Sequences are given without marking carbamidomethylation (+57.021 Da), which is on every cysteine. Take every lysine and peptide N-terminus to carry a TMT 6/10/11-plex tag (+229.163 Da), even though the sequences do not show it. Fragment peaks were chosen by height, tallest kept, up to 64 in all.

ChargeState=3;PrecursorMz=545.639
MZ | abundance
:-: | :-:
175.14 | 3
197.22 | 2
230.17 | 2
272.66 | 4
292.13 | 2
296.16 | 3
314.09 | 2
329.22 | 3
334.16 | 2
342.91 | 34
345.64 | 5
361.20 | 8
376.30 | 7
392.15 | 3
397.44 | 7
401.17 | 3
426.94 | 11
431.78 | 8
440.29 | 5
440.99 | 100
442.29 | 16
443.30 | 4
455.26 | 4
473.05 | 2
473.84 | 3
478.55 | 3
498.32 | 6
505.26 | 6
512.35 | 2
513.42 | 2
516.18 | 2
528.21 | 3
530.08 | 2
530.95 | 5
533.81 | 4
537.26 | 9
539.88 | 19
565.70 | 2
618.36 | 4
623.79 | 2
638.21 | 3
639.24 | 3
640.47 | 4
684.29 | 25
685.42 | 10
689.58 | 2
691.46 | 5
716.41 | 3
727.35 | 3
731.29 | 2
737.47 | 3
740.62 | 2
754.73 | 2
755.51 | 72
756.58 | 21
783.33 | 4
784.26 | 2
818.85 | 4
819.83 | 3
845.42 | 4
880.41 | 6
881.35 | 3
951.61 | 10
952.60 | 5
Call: VLPTDPVHWWR (99%)
Chemical formula: C76[13C]4H116N19[15N]O17
Theoretical neutral mass: 1633.8932 Da
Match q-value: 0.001
Residues the ladder does not order: P3-T4, H8-W9
Fragment annotation: 440.99 y(6)²⁺, 755.51 b(5), 342.91 y(4)²⁺, 684.29 y(4), 756.58 b(5) iso1, 442.29 b(2), 426.94 b(6)²⁺, 685.42 y(4) iso1, 951.61 b(7), 361.20 y(2), 498.32 y(7)²⁺, 880.41 y(6), 952.60 b(7) iso1, 443.30 b(2) iso1, 640.47 b(4), 783.33 y(5), 881.35 y(6) iso1, 175.14 y(1), 329.22 b(1), 392.15 y(5)²⁺, 737.47 b(5)-H2O, 784.26 y(5) iso1

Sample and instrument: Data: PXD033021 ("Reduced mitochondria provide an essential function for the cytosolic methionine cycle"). Derived from Paratrimastix pyriformis. Experimental condition: material: cells; tmt channels: differential centrifugation subcellular fractions (LOPIT). Cleaved with trypsin. Instrument used: Orbitrap Fusion. Fragmentation used: CID. Low-resolution MS/MS; allow 0.5 m/z on fragment masses.